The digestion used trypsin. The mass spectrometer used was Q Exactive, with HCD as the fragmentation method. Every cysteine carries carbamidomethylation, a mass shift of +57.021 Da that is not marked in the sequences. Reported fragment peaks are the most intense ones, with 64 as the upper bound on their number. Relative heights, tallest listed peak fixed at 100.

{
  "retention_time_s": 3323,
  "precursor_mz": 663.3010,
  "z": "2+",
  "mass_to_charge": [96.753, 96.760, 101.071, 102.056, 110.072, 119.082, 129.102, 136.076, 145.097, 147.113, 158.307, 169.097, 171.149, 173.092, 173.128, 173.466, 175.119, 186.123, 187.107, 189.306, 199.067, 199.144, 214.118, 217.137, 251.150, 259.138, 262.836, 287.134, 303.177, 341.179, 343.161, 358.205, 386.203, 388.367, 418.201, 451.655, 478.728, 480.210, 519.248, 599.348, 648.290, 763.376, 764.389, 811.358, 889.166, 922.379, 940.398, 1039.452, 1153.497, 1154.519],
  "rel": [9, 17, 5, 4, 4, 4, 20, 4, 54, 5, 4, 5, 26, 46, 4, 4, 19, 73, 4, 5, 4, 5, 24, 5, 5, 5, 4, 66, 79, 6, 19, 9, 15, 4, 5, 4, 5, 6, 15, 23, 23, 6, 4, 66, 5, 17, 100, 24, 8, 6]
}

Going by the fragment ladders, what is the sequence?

The precursor has m/z 663.3010 and charge 2+, which gives a neutral mass of 1324.587 Da.

y series, C-terminal end first, starting from the mass of water plus a proton (19.018):
y1 175.119: +156.101 = R
y2 303.177: +128.058 = Q
y3 418.201: +115.024 = D
y4 519.248: +101.047 = T
y5 648.290: +129.042 = E
y6 811.358: +163.068 = Y
y7 940.398: +129.040 = E
y8 1039.452: +99.054 = V
y9 1153.497: +114.045 = N
MH+ - last y ion: 172.10 = a gap that fits A + T (order open)

Stepping through the b ions from the N-terminus, beginning from a proton (1.007):
b2 173.092: +172.085 = a gap that fits A + T (order open)
b3 287.134: +114.042 = N
b4 386.203: +99.069 = V

Partial sequence: [gap 172.085]NVEYETDQR.

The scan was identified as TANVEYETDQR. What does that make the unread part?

TA weighs 172.085, for the gap of 172.085.
Whole peptide: calculated 1324.590 Da, measured 1324.587.

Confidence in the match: secure, 99%
Marked peaks: y1 +R 175.119, y2 +Q 303.177, y3 +D 418.201, y4 +T 519.248, y5 +E 648.290, y6 +Y 811.358, y7 +E 940.398, y8 +V 1039.452, y9 +N 1153.497, b2 +TA 173.092, b3 +N 287.134, b4 +V 386.203, y7-H2O 922.379, a2 145.097, a3 259.138, a4 358.205, int NV-CO 186.123, int NV 214.118, int NVE 343.161, imm. Q 101.071, imm. E 102.056, imm. Y 136.076